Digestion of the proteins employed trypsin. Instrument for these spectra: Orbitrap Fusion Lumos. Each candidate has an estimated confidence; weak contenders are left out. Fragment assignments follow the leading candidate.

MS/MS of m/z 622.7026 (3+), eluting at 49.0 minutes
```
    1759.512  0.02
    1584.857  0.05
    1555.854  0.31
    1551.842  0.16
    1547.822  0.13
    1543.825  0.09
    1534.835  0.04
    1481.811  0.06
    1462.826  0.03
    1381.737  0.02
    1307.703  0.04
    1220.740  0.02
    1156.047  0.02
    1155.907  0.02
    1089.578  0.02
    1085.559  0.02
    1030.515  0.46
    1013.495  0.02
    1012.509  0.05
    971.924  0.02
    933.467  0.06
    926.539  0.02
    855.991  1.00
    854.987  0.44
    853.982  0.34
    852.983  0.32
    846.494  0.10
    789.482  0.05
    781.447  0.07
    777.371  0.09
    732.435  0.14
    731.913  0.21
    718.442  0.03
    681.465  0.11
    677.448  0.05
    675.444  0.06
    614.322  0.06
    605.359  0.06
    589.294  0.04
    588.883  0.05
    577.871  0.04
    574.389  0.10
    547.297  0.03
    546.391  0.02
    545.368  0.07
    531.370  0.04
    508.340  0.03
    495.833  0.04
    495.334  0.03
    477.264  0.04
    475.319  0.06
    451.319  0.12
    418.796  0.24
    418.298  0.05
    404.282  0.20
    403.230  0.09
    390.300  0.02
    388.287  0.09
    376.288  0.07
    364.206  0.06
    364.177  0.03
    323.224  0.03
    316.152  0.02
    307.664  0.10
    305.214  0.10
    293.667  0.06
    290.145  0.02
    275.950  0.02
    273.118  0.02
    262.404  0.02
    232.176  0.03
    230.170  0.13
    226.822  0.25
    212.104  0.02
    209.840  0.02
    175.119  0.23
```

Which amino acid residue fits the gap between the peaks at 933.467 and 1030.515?
Gap of 97.048 observed, consistent with residue mass 97.053 for proline (P).

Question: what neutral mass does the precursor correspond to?
Neutral mass: 1865.086 Da; formula: (m/z − 1.00728) × 3.

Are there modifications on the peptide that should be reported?
Yes, report a TMTpro tag on the N-terminus and a TMTpro tag on K2.

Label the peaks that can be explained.
175.119: y1+ +R, 290.145: y2+ +D, 403.230: y3+ +L, 589.294: y5+ +GE, 777.371: y7+ +ST, 933.467: y9+ +GV, 1030.515: y10+ +P, 1462.826: y11+ +K(+304.21), 731.913: y11++, 404.282: b1+ +(+304.21)-V, 418.796: b2++ +K(+304.21), 495.833: b4++ +PG, 545.368: b5++ +V, 588.883: b6++ +S, 732.435: b9++ +TGE, 846.494: b11++ +LD, 273.118: y2-NH3+, 1012.509: y10-H2O+, 1013.495: y10-NH3+, 376.288: a1+, 305.214: whole tag

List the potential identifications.
- (+304.21)-VK(+304.21)PGVSTGELDR - 0.99

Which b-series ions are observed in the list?
b1, b2, b4, b5, b6, b9 and b11.

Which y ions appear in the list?
y1, y2, y3, y5, y7, y9, y10 and y11.